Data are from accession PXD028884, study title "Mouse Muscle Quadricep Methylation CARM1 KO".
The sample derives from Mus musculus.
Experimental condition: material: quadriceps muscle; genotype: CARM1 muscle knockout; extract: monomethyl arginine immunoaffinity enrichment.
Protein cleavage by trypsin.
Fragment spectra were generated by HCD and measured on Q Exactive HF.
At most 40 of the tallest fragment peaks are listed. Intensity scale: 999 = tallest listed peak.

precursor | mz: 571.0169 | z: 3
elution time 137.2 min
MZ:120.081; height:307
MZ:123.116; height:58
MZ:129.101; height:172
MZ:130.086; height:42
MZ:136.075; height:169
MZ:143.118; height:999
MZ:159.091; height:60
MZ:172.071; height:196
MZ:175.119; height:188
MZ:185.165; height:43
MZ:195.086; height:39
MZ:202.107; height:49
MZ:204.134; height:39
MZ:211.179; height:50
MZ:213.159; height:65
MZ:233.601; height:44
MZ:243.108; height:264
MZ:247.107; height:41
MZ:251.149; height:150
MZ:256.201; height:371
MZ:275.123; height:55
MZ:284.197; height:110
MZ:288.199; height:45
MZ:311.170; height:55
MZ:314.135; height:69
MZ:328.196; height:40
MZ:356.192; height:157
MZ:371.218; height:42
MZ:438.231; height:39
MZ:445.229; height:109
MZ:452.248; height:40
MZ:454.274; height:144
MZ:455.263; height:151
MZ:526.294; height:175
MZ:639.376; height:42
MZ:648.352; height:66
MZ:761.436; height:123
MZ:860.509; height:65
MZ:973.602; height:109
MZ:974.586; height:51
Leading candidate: [+57.0215]-LLGNAIVIVLGHHLGK
Posterior probability: 75%
Assignments: y1-H2O at 129.101 | y1-NH3 at 130.086 | a1 at 143.118 | internal GN at 172.071 | internal IV-CO at 185.165 | internal GH at 195.086 | y2 at 204.134 | internal IV at 213.159 | internal GNA at 243.108 | internal HL at 251.149 | a2 at 256.201 | internal HH at 275.123 | b2 at 284.197 | internal LGNA at 356.192 | b4-NH3 at 438.231 | internal LGHH at 445.229 | y4 at 454.274 | b4 at 455.263 | b5 at 526.294 | b6 at 639.376 | y6 at 648.352 | y7 at 761.436 | y8 at 860.509 | y9 at 973.602